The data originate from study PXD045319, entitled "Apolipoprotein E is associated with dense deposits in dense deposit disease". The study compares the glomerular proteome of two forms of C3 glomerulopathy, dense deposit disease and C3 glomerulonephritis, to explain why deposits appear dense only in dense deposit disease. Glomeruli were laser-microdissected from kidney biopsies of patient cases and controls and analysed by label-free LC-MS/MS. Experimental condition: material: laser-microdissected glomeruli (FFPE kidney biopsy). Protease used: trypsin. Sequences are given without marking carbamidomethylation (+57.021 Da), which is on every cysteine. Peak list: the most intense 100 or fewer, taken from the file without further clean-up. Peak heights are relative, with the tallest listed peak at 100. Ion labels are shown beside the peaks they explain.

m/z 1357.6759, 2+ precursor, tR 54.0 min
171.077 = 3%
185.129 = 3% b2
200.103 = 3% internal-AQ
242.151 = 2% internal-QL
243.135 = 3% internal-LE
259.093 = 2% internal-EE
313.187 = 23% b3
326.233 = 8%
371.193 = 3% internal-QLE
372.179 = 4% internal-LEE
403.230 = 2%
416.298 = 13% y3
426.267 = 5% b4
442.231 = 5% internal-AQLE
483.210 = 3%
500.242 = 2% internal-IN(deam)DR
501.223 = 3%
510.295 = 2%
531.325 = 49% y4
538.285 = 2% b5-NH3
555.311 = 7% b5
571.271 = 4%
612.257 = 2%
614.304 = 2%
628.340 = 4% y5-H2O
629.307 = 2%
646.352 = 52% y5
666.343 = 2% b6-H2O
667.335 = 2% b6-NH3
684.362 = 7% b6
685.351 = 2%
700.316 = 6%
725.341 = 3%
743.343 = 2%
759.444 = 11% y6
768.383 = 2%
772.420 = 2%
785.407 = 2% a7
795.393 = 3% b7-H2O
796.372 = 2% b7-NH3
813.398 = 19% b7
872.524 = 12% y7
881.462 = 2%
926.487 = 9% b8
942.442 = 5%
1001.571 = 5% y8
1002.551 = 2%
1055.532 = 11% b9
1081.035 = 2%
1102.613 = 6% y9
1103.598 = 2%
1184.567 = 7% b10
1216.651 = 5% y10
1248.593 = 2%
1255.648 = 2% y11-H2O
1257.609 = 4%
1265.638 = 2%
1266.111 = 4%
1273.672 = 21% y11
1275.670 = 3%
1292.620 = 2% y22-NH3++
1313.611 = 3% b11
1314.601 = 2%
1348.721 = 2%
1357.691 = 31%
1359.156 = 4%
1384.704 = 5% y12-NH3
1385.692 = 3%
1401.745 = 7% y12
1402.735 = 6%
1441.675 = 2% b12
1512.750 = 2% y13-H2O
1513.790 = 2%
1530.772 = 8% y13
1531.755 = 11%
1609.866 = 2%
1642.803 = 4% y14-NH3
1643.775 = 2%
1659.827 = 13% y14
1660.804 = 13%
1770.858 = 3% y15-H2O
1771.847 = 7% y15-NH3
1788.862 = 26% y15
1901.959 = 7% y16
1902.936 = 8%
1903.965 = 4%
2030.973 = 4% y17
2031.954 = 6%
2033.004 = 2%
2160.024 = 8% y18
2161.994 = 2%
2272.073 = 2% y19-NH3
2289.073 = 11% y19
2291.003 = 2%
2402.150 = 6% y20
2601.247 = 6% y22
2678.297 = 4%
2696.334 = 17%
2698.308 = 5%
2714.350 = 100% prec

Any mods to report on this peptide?
Yes. The peptide carries the following: deamidation on N19.

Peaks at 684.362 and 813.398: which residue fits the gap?
Observed difference: 129.036. Matching residue: glutamate (E). Residue mass: 129.043.

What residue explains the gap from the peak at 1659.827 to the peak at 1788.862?
Observed difference: 129.035. Matching residue: glutamate (E). Residue mass: 129.043.

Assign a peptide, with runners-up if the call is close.
  IAQLEEELEEEQGNTELIN(deam)DRLK: firm, 99%

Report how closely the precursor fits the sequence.
From the calculated m/z, 1357.6720, an error of +2.9 ppm follows.

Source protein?
Myosin-9 (MYH9, P35579), residues 1731 to 1753.